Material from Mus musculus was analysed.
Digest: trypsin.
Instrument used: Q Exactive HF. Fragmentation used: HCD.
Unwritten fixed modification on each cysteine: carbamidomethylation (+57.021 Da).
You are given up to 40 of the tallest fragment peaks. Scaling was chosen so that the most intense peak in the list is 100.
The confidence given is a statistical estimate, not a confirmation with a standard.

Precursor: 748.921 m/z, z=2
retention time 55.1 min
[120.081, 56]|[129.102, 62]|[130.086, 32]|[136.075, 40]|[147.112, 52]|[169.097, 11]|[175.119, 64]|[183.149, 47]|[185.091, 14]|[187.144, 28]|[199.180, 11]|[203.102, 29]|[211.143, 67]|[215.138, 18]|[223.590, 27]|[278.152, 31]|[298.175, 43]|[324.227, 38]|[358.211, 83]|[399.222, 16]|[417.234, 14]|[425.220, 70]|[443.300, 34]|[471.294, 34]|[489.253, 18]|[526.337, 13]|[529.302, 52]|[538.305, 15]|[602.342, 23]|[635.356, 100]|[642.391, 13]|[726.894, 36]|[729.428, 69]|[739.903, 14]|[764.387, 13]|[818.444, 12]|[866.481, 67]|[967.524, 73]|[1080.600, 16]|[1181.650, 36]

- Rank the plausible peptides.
  TTLTLTHSLPGISR
Confidence in the match: 0.99

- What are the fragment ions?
  175.119 y(1)
529.302 y(5)
642.391 y(6)
729.428 y(7)
866.481 y(8)
967.524 y(9)
1080.600 y(10)
1181.650 y(11)
203.102 b(2)
417.234 b(4)
358.211 y(3)-NH3
185.091 b(2)-H2O
298.175 b(3)-H2O
399.222 b(4)-H2O

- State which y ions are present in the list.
  y1, y5, y6, y7, y8, y9, y10 and y11.

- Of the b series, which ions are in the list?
  b2 and b4.

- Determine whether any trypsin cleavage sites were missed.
  There are none.

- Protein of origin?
  Dedicator of cytokinesis protein 3 (Dock3, Q8CIQ7), residues 1476 to 1489.